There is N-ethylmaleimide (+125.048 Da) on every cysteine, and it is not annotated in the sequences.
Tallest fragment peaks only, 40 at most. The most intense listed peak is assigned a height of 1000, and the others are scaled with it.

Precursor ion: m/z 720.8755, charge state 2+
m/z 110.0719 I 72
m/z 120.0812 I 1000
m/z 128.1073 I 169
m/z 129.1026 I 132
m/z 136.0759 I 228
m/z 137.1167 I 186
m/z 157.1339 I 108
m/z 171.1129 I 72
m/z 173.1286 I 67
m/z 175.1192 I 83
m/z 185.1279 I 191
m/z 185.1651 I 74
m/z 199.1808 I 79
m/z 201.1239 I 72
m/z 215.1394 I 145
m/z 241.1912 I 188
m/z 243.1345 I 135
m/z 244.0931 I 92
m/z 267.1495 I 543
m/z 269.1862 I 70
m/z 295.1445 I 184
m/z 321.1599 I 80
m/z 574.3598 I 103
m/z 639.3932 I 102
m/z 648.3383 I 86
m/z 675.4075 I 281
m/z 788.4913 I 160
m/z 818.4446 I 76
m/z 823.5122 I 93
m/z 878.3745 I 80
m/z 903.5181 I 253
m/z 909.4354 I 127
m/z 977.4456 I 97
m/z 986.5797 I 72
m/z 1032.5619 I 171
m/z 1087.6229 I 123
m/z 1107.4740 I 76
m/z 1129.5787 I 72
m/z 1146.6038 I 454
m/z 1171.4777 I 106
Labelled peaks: 185.1279: y1 | 574.3598: y4 | 675.4075: y5 | 788.4913: y6 | 903.5181: y7 | 1032.5619: y8 | 1146.6038: y9 | 295.1445: b2 | 1129.5787: y9-NH3 | 267.1495: a2 | 215.1394: int IT | 244.0931: int NE | 120.0812: Imm-F | 136.0759: Imm-Y
Top candidate: FFNEDITYLLR[Label:13C(6)15N(4)] (confidence 0.99)
Precursor error: +2.8 ppm
Explained intensity: 60%
Cleavages seen: 7 of 10

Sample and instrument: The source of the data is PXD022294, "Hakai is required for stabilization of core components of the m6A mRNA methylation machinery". The sample was taken from Drosophila melanogaster. Conditions of this sample: strain: S2R+; material: cells; silac mix: Hakai knockdown (heavy) vs lacZ control knockdown (light), forward. Digested with trypsin. Instrument: Q Exactive Plus; fragmentation: HCD.